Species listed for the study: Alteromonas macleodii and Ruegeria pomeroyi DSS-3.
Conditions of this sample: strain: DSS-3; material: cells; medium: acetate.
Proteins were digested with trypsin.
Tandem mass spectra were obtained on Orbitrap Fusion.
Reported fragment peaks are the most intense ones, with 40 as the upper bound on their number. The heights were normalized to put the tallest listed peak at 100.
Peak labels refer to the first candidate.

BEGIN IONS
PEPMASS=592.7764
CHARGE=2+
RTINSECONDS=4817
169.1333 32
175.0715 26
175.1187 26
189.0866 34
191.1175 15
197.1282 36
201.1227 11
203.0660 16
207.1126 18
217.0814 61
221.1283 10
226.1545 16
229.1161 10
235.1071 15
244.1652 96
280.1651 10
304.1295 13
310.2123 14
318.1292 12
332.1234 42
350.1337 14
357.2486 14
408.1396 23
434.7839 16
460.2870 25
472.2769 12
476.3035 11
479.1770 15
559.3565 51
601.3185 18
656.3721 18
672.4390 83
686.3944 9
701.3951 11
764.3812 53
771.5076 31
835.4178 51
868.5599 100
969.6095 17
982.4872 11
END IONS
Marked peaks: 244.1652 y2 | 357.2486 y3 | 472.2769 y4 | 601.3185 y5 | 764.3812 y6 | 835.4178 y7 | 982.4872 y8 | 203.0660 b2 | 350.1337 b3 | 226.1545 y2-H2O | 332.1234 b3-H2O | 175.0715 a2 | 408.1396 int(YED) | 479.1770 int(AYED)
Proposed peptides:
* DSFAYEDLPK (99%)
Calculated mass: 1183.5397 Da
Error: -1.2 ppm
Matched intensity: 37%
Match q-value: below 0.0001
Protein: Helicase ATP-binding domain-containing protein (SPO1233, Q5LU25)
Protein positions: 1058-1067
Probably co-isolated: SETPVIVLTAR/2 at m/z 593.34, with 175.1187 y1 | 217.0814 b2 | 318.1292 b3 | 460.2870 y4 | 559.3565 y5 | 672.4390 y6 | 771.5076 y7 | 868.5599 y8 | 969.6095 y9